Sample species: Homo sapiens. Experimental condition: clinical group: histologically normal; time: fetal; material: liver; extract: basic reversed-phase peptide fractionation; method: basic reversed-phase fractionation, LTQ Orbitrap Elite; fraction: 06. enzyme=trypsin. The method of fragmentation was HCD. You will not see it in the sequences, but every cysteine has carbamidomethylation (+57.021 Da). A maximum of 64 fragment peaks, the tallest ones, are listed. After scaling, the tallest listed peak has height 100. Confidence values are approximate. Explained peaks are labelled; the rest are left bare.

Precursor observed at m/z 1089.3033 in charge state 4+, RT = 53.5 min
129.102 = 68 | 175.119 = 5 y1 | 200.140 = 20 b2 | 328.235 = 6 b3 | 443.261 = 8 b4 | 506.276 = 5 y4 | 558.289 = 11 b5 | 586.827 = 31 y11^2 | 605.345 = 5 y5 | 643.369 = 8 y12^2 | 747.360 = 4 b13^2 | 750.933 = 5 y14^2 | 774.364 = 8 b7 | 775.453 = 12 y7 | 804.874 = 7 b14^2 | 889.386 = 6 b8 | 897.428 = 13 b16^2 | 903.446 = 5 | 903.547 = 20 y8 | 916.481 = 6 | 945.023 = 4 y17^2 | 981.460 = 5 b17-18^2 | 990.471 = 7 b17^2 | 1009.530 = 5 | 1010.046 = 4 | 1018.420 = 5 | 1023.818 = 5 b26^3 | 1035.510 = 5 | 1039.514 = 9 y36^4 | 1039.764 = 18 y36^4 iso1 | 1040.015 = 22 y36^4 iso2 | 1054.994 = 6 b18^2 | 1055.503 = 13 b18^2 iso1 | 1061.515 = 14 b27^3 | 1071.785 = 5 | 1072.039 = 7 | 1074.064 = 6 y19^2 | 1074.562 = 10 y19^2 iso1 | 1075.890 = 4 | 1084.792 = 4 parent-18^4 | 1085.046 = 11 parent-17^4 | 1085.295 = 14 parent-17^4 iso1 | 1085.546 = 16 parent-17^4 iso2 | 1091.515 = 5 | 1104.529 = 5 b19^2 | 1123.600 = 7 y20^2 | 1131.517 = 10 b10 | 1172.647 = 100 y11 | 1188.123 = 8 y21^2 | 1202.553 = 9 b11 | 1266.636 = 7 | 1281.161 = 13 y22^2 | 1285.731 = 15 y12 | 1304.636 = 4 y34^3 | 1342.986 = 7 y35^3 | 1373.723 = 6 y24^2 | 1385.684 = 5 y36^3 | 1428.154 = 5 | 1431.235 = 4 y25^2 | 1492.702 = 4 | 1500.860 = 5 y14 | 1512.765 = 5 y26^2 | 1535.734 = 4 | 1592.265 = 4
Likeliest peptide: AKKDDTDDEIAKYDGKWEVEEMKESKLPGDKGLVLMSR
Reliability: firm
PTMs: none
Calculated mass: 4353.1509 Da
Intensity explained: 79%
Bond coverage: 24 of 37
Organism: Homo sapiens
Neutral mass: 4353.184 Da
Residues the ladder does not order: A1-K2, T6-D7, E9-I10, G15-K16, M22-E24, S25-K26, P28-D30, G32-L33, L35-S37